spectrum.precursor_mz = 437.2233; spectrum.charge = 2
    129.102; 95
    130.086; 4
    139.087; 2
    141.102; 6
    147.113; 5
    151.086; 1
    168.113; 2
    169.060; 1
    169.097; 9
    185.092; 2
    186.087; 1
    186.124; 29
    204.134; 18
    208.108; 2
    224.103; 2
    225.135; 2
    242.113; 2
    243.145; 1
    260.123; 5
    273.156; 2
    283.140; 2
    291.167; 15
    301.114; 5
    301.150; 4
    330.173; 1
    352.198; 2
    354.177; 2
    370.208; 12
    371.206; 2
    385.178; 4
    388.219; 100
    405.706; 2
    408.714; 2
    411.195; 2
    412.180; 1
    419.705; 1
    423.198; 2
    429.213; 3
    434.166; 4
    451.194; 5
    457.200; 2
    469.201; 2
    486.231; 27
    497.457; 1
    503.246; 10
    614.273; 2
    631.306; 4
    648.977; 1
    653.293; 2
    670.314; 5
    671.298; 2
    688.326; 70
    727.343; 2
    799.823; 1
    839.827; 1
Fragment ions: y1-H2O 129.102 | y1-NH3 130.086 | y1 147.113 | b2-H2O 168.113 | b2-NH3 169.097 | internal PS 185.092 | internal GQ 186.087 | b2 186.124 | y2 204.134 | internal PSG-H2O 224.103 | b3-H2O 225.135 | internal PSG 242.113 | b3 243.145 | y3-H2O 273.156 | b6-H2O^2 283.140 | y3 291.167 | internal GQD 301.114 | b4-NH3 354.177 | y4-H2O 370.208 | b4 371.206 | y4 388.219 | y8^2 408.714 | b5-NH3 469.201 | b5 486.231 | y5 503.246 | y6-NH3 614.273 | y6 631.306 | b7-NH3 653.293 | b7 670.314 | y7-NH3 671.298 | y7 688.326 | b8 727.343
Sequence: GKGQDPSGK
Reliability: 0.99
Could also be: none in contention
PTMs: none; Elemental formula: C35H60N12O14; Share of listed intensity explained: 89%; Bonds covered: 8 of 8; Protein: Phosphoglycerate kinase 2 (PGK2, P07205); Location: 130-138; Species: Homo sapiens; Order taken from the database: none

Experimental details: The sample material stems from Homo sapiens. Fragmented using HCD.